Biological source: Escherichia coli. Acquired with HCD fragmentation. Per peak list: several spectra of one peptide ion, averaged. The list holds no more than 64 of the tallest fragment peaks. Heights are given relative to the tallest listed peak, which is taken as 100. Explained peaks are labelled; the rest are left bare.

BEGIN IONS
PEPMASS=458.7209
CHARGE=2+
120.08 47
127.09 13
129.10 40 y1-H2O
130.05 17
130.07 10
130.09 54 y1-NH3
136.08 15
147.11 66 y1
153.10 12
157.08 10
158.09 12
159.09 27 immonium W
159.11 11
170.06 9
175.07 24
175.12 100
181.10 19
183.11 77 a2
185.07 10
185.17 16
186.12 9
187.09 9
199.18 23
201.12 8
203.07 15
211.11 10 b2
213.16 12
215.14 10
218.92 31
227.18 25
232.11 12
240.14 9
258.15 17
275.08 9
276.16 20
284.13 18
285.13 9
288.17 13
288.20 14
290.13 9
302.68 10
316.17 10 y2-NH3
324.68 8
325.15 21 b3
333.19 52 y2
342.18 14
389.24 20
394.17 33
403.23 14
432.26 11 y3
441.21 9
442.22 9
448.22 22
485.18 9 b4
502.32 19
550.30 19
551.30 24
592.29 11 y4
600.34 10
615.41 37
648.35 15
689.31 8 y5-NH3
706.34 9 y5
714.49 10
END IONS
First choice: Q(pyro)VNC(cam)VWK
Reliability: confident, 99%
Share of listed intensity explained: 32% | Bonds covered: 5 of 6 | Order not shown by the fragments: Q1-V2